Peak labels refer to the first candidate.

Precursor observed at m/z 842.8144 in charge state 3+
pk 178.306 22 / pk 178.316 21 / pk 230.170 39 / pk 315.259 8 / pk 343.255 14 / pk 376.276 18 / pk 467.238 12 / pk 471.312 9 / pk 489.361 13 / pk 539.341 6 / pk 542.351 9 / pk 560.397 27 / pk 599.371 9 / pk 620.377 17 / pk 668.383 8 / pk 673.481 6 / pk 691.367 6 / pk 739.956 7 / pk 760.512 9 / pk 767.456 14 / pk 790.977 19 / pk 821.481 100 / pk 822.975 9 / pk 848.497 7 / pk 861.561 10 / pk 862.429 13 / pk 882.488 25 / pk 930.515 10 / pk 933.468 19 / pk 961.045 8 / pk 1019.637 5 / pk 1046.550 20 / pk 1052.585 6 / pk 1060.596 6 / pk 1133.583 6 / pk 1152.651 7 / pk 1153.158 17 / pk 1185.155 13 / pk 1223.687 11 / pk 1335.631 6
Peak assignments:
376.276,y1 +K(tmt)
539.341,y2 +Y
668.383,y3 +E
930.515,y5 +YV
822.975,y9²⁺
343.255,b1 +(tmt)-I
471.312,b2 +Q
542.351,b3 +A
599.371,b4 +G
767.456,b6 +PA
882.488,b7 +D
620.377,b8²⁺ +K(tmt)
1223.687,y8-CH4SO
790.977,y9-CH4SO²⁺
315.259,a1
821.481,parent-CH4SO³⁺
230.170,cleaved tag
Rank 1: (tmt)-IQAGPADK(tmt)PM(ox)IYVEYK(tmt)
Estimated confidence: 99%
Modified residues: a TMT 6/10/11-plex tag on the N-terminus, a TMT 6/10/11-plex tag on K8, oxidation on M10 and a TMT 6/10/11-plex tag on K16; Formula: C108[13C]12H191N22[15N]3O31S; Theoretical neutral mass: 2525.4172 Da; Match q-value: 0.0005; Observed mass: 2525.421 Da; Residues whose order the peaks leave open: P5-A6, P9-I11, Y12-V13
Probable second peptide in the scan: (tmt)-SC(cam)TLGNAISSDSSGTTSIALK(tmt) [z=3] - y2 489.361, y3 560.397, y4 673.481, b4 691.367, y5 760.512, y6 861.561, b6 862.429, b7 933.468, y8 1019.637, b8 1046.550, b9 1133.583

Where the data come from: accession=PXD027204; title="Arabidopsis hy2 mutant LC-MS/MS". Species sampled: Arabidopsis thaliana. Experimental condition: strain: Col-4; material: seedlings; genotype: wild type; medium: half-strength Murashige and Skoog, 1% sucrose, agar; fraction: 5. Digestion protease: trypsin. Spectra from Orbitrap Fusion Lumos, fragmentation method HCD.